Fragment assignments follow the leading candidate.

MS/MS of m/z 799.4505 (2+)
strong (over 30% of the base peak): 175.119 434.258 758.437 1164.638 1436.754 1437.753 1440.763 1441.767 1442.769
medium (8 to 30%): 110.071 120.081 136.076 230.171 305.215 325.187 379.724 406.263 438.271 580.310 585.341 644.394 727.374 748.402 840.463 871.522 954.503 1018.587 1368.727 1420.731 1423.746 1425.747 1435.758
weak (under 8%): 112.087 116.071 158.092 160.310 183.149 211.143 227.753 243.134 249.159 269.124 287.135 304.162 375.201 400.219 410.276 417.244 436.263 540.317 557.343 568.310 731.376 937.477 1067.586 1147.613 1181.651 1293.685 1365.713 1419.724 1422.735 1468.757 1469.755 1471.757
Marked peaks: 112.087 imm R-NH3; 120.081 imm F; 136.076 imm Y; 158.092 y1-NH3; 175.119 y1; 183.149 internal PL-CO; 211.143 internal PL; 243.134 internal IE; 287.135 y2-NH3; 304.162 y2; 305.215 cleaved tag; 325.187 internal PLN; 375.201 internal NLF; 400.219 y3-NH3; 406.263 a1; 417.244 y3; 434.258 b1; 438.271 internal PLNL; 580.310 y4; 585.341 internal PLNLF; 644.394 b3; 727.374 y5; 748.402 internal PLNLFY; 758.437 b4; 840.463 y6; 871.522 b5; 937.477 y7-NH3; 954.503 y7; 1018.587 b6; 1067.586 y8; 1147.613 y9-NH3; 1164.638 y9; 1181.651 b7
Rank 1: [TMTpro]-EPLNLFYIER
Match confidence: 0.99
Modifications: a TMTpro tag on the N-terminus; Molecular formula: C69[13C]7H117N15[15N]2O20; Error: +1.8 ppm; Matched intensity: 51%; Cleavages seen: 9 of 9; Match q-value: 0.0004; From protein: Desmocollin-3 (DSC3, Q14574); Residues: 181-190; Residues whose order the peaks leave open: none

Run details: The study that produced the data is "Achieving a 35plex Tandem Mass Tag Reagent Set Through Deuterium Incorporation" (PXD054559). The biological source of the sample is Homo sapiens. Sample conditions: material: cells. Protein digestion was performed with trypsin. The technique used to fragment the peptides was HCD.